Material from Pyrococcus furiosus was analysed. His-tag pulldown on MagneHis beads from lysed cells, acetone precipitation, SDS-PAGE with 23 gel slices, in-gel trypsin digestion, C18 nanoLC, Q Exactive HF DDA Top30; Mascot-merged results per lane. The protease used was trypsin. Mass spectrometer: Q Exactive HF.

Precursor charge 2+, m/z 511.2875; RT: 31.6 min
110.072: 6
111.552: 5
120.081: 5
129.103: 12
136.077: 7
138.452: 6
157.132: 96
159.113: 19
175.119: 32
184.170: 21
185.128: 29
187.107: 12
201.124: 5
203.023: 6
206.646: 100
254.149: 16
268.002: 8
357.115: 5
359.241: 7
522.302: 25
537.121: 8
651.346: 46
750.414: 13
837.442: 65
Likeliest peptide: ALSVEYAIR
How sure: confident, 99%
Modified residues: none
Formula: C46H76N12O14
Bonds covered: 6 of 8
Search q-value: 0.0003
Protein: Alanine aminotransferase (PFDSM3638_07520, A0A5C0XTE2)
Protein positions: 8-16
Stretches of unproven order: A1-L2, A7-I8
What each peak is:
  136.077 immonium Y
  157.132 a2
  159.113 internal-SV-CO
  175.119 y1
  185.128 b2
  187.107 internal-SV
  201.124 internal-LS
  254.149 b3-H2O
  359.241 y3
  522.302 y4
  651.346 y5
  750.414 y6
  837.442 y7